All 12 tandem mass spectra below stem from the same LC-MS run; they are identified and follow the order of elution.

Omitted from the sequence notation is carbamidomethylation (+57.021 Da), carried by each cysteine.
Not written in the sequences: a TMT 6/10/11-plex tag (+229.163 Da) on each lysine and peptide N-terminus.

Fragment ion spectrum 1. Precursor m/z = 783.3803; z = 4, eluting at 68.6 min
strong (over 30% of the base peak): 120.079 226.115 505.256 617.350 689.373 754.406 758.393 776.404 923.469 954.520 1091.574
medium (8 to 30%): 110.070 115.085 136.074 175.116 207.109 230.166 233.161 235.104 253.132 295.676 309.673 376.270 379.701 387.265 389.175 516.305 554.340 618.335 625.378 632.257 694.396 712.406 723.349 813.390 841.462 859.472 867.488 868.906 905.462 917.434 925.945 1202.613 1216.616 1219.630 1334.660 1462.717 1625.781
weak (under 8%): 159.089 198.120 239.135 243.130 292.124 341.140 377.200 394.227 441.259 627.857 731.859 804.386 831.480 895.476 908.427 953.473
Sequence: M[Oxidation]QLASFLEDPQYQDQHSLHTEVIR
Reliability: 99%
Other possibilities: nothing close
Formula: C134[13C]4H213N36[15N]O44S | Precursor error: -15.0 ppm | Bond coverage: 19 of 23 | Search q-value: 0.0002 | Precursor neutral mass: 3129.492 Da | Residues whose order the peaks leave open: L7-D9, P10-Q11, V22-I23
Marked peaks: 110.070 is imm. H | 120.079 is imm. F | 136.074 is imm. Y | 175.116 is y1+ | 198.120 is int PQ-CO | 207.109 is int SF-CO | 226.115 is int PQ | 230.166 is cleaved tag | 235.104 is int SF | 243.130 is int LE | 292.124 is int QY | 341.140 is int DPQ | 377.200 is b1+ | 387.265 is y3+ | 389.175 is int PQY | 441.259 is b2-CH4SO+ | 505.256 is b2+ | 516.305 is y4+ | 554.340 is b3-CH4SO+ | 617.350 is y5+ | 618.335 is b3+ | 625.378 is b4-CH4SO+ | 632.257 is int PQYQD | 689.373 is b4+ | 712.406 is b5-CH4SO+ | 723.349 is y12-NH3++ | 731.859 is y12++ | 754.406 is y6+ | 758.393 is b5-H2O+ | 776.404 is b5+ | 804.386 is y13-H2O++ | 813.390 is y13++ | 859.472 is b6-CH4SO+ | 867.488 is y7+ | 868.906 is y14-NH3++ | 895.476 is a6+ | 905.462 is b6-H2O+ | 917.434 is y15-NH3++ | 923.469 is b6+ | 925.945 is y15++ | 954.520 is y8+ | 1091.574 is y9+ | 1202.613 is y10-NH3+ | 1216.616 is b9-CH4SO+ | 1219.630 is y10+ | 1334.660 is y11+ | 1462.717 is y12+ | 1625.781 is y13+

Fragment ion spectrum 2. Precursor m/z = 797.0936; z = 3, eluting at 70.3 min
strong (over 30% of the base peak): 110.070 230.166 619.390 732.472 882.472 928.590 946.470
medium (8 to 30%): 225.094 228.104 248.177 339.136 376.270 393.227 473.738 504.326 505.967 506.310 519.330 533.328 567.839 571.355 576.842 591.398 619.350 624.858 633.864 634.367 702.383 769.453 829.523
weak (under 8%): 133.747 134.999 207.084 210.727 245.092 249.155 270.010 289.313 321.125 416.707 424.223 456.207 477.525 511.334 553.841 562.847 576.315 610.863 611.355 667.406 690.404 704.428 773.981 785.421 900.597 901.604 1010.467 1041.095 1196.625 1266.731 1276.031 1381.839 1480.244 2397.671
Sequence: YLILPVHSNIPM[Oxidation]M[Oxidation]DQK
Reliability: 99%
Other possibilities: nothing close
Formula: C102[13C]8H179N23[15N]2O29S2 | Precursor error: -15.1 ppm | Bond coverage: 13 of 15 | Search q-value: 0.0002 | Precursor neutral mass: 2388.259 Da | Residues whose order the peaks leave open: P11-M13
Marked peaks: 110.070 is imm. H | 207.084 is int HS-H2O | 225.094 is int HS | 230.166 is cleaved tag | 245.092 is int PM[Oxidation] | 321.125 is int HSN-H2O | 339.136 is int HSN | 376.270 is y1+ | 393.227 is b1+ | 504.326 is y2+ | 506.310 is b2+ | 533.328 is b7++ | 567.839 is b8-H2O++ | 576.842 is b8++ | 591.398 is a3+ | 619.350 is y3+ | 619.390 is b3+ | 624.858 is b9-H2O++ | 633.864 is b9++ | 634.367 is b9++ M+1 | 690.404 is b10++ | 702.383 is y4-CH4SO+ | 732.472 is b4+ | 829.523 is b5+ | 900.597 is a6+ | 901.604 is a6+ M+1 | 928.590 is b6+ | 946.470 is y6-CH4SO+ | 1010.467 is y6+ | 1266.731 is b9+

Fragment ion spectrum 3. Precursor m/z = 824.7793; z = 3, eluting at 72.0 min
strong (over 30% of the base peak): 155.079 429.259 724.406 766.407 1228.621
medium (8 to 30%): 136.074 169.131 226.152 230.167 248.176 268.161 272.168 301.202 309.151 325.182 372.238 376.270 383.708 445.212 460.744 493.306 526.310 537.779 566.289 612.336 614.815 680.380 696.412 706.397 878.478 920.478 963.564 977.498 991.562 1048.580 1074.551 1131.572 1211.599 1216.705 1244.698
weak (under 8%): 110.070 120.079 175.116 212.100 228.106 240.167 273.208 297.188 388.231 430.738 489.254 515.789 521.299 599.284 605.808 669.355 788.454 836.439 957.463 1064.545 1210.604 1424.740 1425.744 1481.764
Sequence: AAGPPTPGLGPVPGPGPGPGPGSVPR
Reliability: 99%
Other possibilities: nothing close
Formula: C109[13C]4H179N30[15N]O31 | Precursor error: -13.2 ppm | Bond coverage: 18 of 25 | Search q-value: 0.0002 | Precursor neutral mass: 2471.316 Da | Residues whose order the peaks leave open: P5-T6, P7-G8, P11-V12, P17-G18, P21-V24
Marked peaks: 155.079 is int GP | 175.116 is y1+ | 212.100 is int GPG | 230.167 is cleaved tag | 268.161 is int PGL | 272.168 is y2+ | 273.208 is a1+ | 301.202 is b1+ | 309.151 is int PGPG | 325.182 is int PGLG | 372.238 is b2+ | 383.708 is y8++ | 429.259 is b3+ | 460.744 is y10++ | 489.254 is y11++ | 521.299 is int PGLGPV | 526.310 is b4+ | 537.779 is y12++ | 566.289 is y13++ | 605.808 is y14-H2O++ | 612.336 is y6+ | 614.815 is y14++ | 669.355 is y7+ | 696.412 is a6+ | 706.397 is b6-H2O+ | 724.406 is b6+ | 766.407 is y8+ | 878.478 is b8+ | 920.478 is y10+ | 963.564 is a9+ | 977.498 is y11+ | 991.562 is b9+ | 1048.580 is b10+ | 1074.551 is y12+ | 1131.572 is y13+ | 1210.604 is y14-H2O+ | 1211.599 is y14-NH3+ | 1216.705 is a12+ | 1228.621 is y14+ | 1244.698 is b12+ | 1424.740 is y16+ | 1425.744 is y16+ M+1 | 1481.764 is y17+

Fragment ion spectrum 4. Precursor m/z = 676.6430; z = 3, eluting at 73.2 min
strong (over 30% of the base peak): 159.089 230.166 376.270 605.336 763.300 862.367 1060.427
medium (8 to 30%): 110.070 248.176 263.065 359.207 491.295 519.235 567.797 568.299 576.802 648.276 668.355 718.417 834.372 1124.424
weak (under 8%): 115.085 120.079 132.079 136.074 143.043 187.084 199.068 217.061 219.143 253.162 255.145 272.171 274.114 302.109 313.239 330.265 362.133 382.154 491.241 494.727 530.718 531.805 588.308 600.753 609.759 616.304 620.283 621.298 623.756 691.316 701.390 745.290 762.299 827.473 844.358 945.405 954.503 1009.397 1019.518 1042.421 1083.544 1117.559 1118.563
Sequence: ECEDVM[Oxidation]DWINDK
Reliability: 99%
Other possibilities: nothing close
Formula: C80[13C]8H136N18[15N]2O30S2 | Precursor error: -15.3 ppm | Bond coverage: 11 of 11 | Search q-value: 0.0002 | Precursor neutral mass: 2026.907 Da | Residues whose order the peaks leave open: none
Marked peaks: 159.089 is imm. W | 230.166 is cleaved tag | 263.065 is int M[Oxidation]D | 274.114 is int DW-CO | 302.109 is int DW | 359.207 is b1+ | 362.133 is int DVM[Oxidation] | 376.270 is y1+ | 491.241 is a2+ | 491.295 is y2+ | 519.235 is b2+ | 588.308 is y3-NH3+ | 605.336 is y3+ | 620.283 is a3+ | 648.276 is b3+ | 701.390 is y4-NH3+ | 718.417 is y4+ | 745.290 is b4-H2O+ | 763.300 is b4+ | 834.372 is a5+ | 844.358 is b5-H2O+ | 862.367 is b5+ | 945.405 is b6-CH4SO+ | 1009.397 is b6+ | 1019.518 is y6+ | 1060.427 is b7-CH4SO+ | 1124.424 is b7+

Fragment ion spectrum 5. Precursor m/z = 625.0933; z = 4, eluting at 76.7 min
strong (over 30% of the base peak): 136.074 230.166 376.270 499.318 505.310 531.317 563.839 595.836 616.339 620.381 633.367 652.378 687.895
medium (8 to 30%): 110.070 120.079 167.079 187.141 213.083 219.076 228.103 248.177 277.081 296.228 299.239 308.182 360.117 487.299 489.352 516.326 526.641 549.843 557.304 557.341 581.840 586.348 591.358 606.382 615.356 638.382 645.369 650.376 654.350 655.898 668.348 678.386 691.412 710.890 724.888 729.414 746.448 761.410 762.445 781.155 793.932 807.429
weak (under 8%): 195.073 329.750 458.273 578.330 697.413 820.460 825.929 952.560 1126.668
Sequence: KVM[Oxidation]LDELAM[Oxidation]ETLQEK
Reliability: 99%
Other possibilities: nothing close
Formula: C100[13C]12H192N21[15N]3O34S2 | Precursor error: -13.9 ppm | Bond coverage: 10 of 14 | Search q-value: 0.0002 | Precursor neutral mass: 2496.344 Da | Residues whose order the peaks leave open: K1-D5
Marked peaks: 219.076 is int AM[Oxidation] | 230.166 is cleaved tag | 277.081 is int M[Oxidation]E | 308.182 is y3-H2O++ | 376.270 is y1+ | 487.299 is y2-H2O+ | 505.310 is y2+ | 531.317 is b5++ | 595.836 is b6++ | 615.356 is y3-H2O+ | 616.339 is y3-NH3+ | 633.367 is y3+ | 652.378 is b7++ | 654.350 is y9++ | 687.895 is b8++ | 746.448 is y4+ | 761.410 is b9++ | 825.929 is b10++ | 1126.668 is b6-CH4SO+

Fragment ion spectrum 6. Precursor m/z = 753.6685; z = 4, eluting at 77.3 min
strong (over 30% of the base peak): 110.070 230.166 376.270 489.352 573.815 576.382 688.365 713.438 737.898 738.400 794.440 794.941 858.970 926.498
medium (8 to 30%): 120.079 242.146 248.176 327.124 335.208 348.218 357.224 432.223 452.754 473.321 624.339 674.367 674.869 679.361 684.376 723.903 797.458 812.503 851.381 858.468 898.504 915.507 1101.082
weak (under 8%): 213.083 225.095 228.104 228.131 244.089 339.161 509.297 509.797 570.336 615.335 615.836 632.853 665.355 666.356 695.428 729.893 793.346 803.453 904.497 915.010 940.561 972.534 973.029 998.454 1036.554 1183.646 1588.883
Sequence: SDKDLETQVIQLNEQVHSLK
Reliability: 99%
Other possibilities: nothing close
Formula: C123[13C]12H226N31[15N]3O42 | Precursor error: -15.2 ppm | Bond coverage: 16 of 19 | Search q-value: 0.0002 | Precursor neutral mass: 3010.645 Da | Residues whose order the peaks leave open: S1-D2, K3-D4, N13-E14
Marked peaks: 110.070 is imm. H | 225.095 is int HS | 228.131 is int QV | 230.166 is cleaved tag | 242.146 is int IQ | 244.089 is int NE | 348.218 is y4-H2O++ | 357.224 is y4++ | 376.270 is y1+ | 432.223 is b2+ | 452.754 is b4++ | 489.352 is y2+ | 509.297 is b5++ | 509.797 is b5++ M+1 | 573.815 is b6++ | 576.382 is y3+ | 615.335 is b7-H2O++ | 615.836 is b7-H2O++ M+1 | 624.339 is b7++ | 679.361 is b8-H2O++ | 688.365 is b8++ | 695.428 is y4-H2O+ | 713.438 is y4+ | 737.898 is b9++ | 738.400 is b9++ M+1 | 794.440 is b10++ | 794.941 is b10++ M+1 | 812.503 is y5+ | 858.468 is b11++ | 858.970 is b11++ M+1 | 904.497 is b4+ | 915.010 is b12++ | 915.507 is b12++ M+1 | 940.561 is y6+ | 1036.554 is b14++ | 1183.646 is y8+

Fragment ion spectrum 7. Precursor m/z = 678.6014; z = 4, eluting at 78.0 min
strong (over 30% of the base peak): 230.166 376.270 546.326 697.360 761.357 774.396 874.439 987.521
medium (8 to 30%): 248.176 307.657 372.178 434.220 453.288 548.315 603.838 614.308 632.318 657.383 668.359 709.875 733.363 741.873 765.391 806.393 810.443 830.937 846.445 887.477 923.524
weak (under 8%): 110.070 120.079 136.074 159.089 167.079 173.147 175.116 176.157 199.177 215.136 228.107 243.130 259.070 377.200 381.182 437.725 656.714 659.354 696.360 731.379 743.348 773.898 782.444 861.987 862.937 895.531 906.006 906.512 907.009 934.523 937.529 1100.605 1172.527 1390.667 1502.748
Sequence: M[Oxidation]GPTELLIEM[Oxidation]EDWKGDK
Reliability: 99%
Other possibilities: nothing close
Formula: C111[13C]12H198N23[15N]3O37S2 | Precursor error: -14.8 ppm | Bond coverage: 14 of 16 | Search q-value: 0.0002 | Precursor neutral mass: 2710.376 Da | Residues whose order the peaks leave open: P3-T4, G15-D16
Marked peaks: 159.089 is imm. W | 215.136 is int EL-CO | 230.166 is cleaved tag | 243.130 is int EL | 376.270 is y1+ | 377.200 is b1+ | 434.220 is b2+ | 453.288 is y4++ | 546.326 is y5++ | 548.315 is y3+ | 603.838 is y6++ | 614.308 is b4-H2O+ | 632.318 is b4+ | 659.354 is y7-H2O++ | 668.359 is y7++ | 697.360 is b5-CH4SO+ | 709.875 is y8-CH4SO++ | 733.363 is y8-NH3++ | 741.873 is y8++ | 743.348 is b5-H2O+ | 761.357 is b5+ | 774.396 is y9-CH4SO++ | 806.393 is y9++ | 810.443 is b6-CH4SO+ | 830.937 is y10-CH4SO++ | 846.445 is a6+ | 862.937 is y10++ | 874.439 is b6+ | 923.524 is b7-CH4SO+ | 987.521 is b7+ | 1100.605 is b8+

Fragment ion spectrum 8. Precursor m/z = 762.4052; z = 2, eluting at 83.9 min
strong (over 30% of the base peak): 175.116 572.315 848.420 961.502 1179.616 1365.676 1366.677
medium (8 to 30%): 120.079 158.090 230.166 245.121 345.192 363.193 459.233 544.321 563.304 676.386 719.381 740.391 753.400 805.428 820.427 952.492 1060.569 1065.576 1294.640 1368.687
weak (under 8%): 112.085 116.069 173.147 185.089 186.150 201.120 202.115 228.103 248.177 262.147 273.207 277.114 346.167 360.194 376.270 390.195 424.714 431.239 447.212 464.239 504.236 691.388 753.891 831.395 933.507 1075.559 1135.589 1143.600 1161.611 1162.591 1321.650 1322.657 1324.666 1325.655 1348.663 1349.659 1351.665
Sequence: DNLFEIVTTSR
Reliability: 99%
Other possibilities: nothing close
Formula: C64[13C]4H111N16[15N]O22 | Precursor error: -15.5 ppm | Bond coverage: 10 of 10 | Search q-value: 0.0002 | Precursor neutral mass: 1522.796 Da | Residues whose order the peaks leave open: none
Marked peaks: 112.085 is imm. R-NH3 | 120.079 is imm. F | 158.090 is y1-NH3+ | 175.116 is y1+ | 201.120 is int VT | 230.166 is cleaved tag | 245.121 is y2-NH3+ | 262.147 is y2+ | 277.114 is int FE | 345.192 is b1+ | 346.167 is y3-NH3+ | 363.193 is y3+ | 390.195 is int LFE | 431.239 is a2+ | 447.212 is y4-NH3+ | 459.233 is b2+ | 464.239 is y4+ | 504.236 is int NLFE | 544.321 is a3+ | 563.304 is y5+ | 572.315 is b3+ | 676.386 is y6+ | 691.388 is a4+ | 719.381 is b4+ | 753.400 is precursor-H2O++ | 753.891 is precursor-NH3++ | 805.428 is y7+ | 820.427 is a5+ | 831.395 is b5-NH3+ | 848.420 is b5+ | 933.507 is a6+ | 952.492 is y8+ | 961.502 is b6+ | 1060.569 is b7+ | 1065.576 is y9+ | 1143.600 is b8-H2O+ | 1161.611 is y10-H2O+ | 1162.591 is y10-NH3+ | 1179.616 is y10+

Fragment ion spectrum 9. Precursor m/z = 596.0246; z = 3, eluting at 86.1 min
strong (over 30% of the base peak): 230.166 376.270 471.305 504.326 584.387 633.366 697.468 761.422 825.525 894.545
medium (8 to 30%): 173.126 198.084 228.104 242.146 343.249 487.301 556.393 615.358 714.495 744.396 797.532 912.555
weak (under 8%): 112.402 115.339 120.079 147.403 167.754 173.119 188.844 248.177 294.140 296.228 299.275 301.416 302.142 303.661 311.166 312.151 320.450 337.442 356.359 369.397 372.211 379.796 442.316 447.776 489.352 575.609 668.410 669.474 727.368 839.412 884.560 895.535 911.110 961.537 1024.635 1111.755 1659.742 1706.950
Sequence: LQLLQSLQEQK
Reliability: 99%
Other possibilities: nothing close
Formula: C74[13C]8H142N18[15N]2O23 | Precursor error: -13.8 ppm | Bond coverage: 10 of 10 | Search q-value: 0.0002 | Precursor neutral mass: 1785.052 Da | Residues whose order the peaks leave open: none
Marked peaks: 230.166 is cleaved tag | 242.146 is int QL | 343.249 is b1+ | 372.211 is y4-H2O++ | 376.270 is y1+ | 471.305 is b2+ | 487.301 is y2-NH3+ | 504.326 is y2+ | 556.393 is a3+ | 584.387 is b3+ | 615.358 is y3-H2O+ | 633.366 is y3+ | 669.474 is a4+ | 697.468 is b4+ | 744.396 is y4-NH3+ | 761.422 is y4+ | 797.532 is a5+ | 825.525 is b5+ | 884.560 is a6+ | 894.545 is b6-H2O+ | 895.535 is b6-NH3+ | 912.555 is b6+ | 961.537 is y6+

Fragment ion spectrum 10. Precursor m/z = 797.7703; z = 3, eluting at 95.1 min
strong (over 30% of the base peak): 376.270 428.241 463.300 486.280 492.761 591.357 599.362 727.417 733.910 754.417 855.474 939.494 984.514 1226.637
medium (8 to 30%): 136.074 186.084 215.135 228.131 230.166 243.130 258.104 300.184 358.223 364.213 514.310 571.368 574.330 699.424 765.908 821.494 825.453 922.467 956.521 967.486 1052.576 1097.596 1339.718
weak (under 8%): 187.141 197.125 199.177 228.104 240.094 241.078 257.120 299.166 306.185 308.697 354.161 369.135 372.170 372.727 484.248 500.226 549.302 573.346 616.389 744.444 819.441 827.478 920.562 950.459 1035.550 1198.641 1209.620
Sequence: QQLQQELELLNAYQSK
Reliability: 99%
Other possibilities: nothing close
Formula: C100[13C]8H177N25[15N]2O33 | Precursor error: -13.4 ppm | Bond coverage: 15 of 15 | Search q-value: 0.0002 | Precursor neutral mass: 2390.289 Da | Residues whose order the peaks leave open: none
Marked peaks: 136.074 is imm. Y | 186.084 is int NA | 215.135 is int EL-CO | 228.131 is int LN | 230.166 is cleaved tag | 240.094 is int QE-H2O | 243.130 is int EL | 257.120 is int QQ | 258.104 is int QE | 299.166 is int LNA | 354.161 is int ELE-H2O | 358.223 is b1+ | 372.170 is int ELE | 376.270 is y1+ | 463.300 is y2+ | 486.280 is b2+ | 500.226 is int QELE | 571.368 is a3+ | 573.346 is y3-H2O+ | 574.330 is y3-NH3+ | 591.357 is y3+ | 599.362 is b3+ | 699.424 is a4+ | 727.417 is b4+ | 754.417 is y4+ | 825.453 is y5+ | 827.478 is a5+ | 855.474 is b5+ | 922.467 is y6-NH3+ | 939.494 is y6+ | 956.521 is a6+ | 967.486 is b6-NH3+ | 984.514 is b6+ | 1035.550 is y7-NH3+ | 1052.576 is y7+ | 1097.596 is b7+ | 1198.641 is a8+ | 1209.620 is b8-NH3+ | 1226.637 is b8+ | 1339.718 is b9+

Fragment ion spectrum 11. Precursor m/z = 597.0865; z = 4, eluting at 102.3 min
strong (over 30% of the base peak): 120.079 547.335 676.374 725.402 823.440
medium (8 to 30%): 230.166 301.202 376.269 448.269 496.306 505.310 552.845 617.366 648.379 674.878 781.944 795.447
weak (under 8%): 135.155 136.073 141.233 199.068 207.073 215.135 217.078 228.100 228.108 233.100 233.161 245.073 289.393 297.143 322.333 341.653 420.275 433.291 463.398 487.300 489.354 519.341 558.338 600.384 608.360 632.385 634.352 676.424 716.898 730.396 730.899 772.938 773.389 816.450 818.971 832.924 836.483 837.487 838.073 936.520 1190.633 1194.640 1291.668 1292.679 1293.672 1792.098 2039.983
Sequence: AFVEFLTDEIKEEK
Reliability: 99%
Other possibilities: nothing close
Formula: C102[13C]12H180N19[15N]3O32 | Precursor error: -11.7 ppm | Bond coverage: 13 of 13 | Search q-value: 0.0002 | Precursor neutral mass: 2384.317 Da | Residues whose order the peaks leave open: none
Marked peaks: 120.079 is imm. F | 199.068 is int TD-H2O | 215.135 is int LT | 217.078 is int TD | 230.166 is cleaved tag | 245.073 is int DE | 301.202 is b1+ | 376.269 is y1+ | 420.275 is a2+ | 448.269 is b2+ | 487.300 is y2-H2O+ | 496.306 is y4++ | 505.310 is y2+ | 519.341 is a3+ | 547.335 is b3+ | 552.845 is y5++ | 600.384 is int EIK | 608.360 is y6-H2O++ | 617.366 is y6++ | 634.352 is y3+ | 648.379 is a4+ | 674.878 is y7++ | 676.374 is b4+ | 725.402 is y8++ | 772.938 is y9-H2O++ | 781.944 is y9++ | 795.447 is a5+ | 823.440 is b5+ | 936.520 is b6+

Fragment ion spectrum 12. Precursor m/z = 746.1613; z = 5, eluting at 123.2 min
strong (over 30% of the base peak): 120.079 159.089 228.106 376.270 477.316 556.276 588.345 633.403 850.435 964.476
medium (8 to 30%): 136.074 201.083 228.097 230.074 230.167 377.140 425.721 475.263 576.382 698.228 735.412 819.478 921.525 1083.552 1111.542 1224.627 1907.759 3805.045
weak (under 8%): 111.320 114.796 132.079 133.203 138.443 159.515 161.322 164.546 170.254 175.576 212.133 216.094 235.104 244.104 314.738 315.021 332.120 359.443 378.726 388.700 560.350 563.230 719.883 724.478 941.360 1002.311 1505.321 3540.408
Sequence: SGTIFDNFLITNDEAYAEEFGNETWGVTK
Reliability: 90%
Other possibilities: nothing close
Formula: C163[13C]8H250N36[15N]2O55 | Precursor error: -11.8 ppm | Bond coverage: 12 of 28 | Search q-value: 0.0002 | Precursor neutral mass: 3725.770 Da | Residues whose order the peaks leave open: S1-T3, I10-T24
Marked peaks: 120.079 is imm. F | 136.074 is imm. Y | 159.089 is imm. W | 201.083 is int EA | 216.094 is int TN | 230.074 is int DN | 230.167 is cleaved tag | 235.104 is int AY | 244.104 is int WG | 376.270 is y1+ | 377.140 is int FDN | 475.263 is b3+ | 477.316 is y2+ | 560.350 is a4+ | 576.382 is y3+ | 588.345 is b4+ | 633.403 is y4+ | 735.412 is b5+ | 819.478 is y5+ | 850.435 is b6+ | 964.476 is b7+ | 1083.552 is a8+ | 1111.542 is b8+ | 1224.627 is b9+

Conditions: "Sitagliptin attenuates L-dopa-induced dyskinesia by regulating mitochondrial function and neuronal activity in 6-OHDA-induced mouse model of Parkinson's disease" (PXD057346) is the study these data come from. In terms of species, the sample is from Mus musculus. Experimental condition: run type: fraction series; material: striatum; mixed conditions: vehicle + L-dopa and sitagliptin + L-dopa; fraction: fraction 03. Proteins were proteolysed with trypsin. Instrument: Orbitrap Exploris 240 (fragmentation by HCD).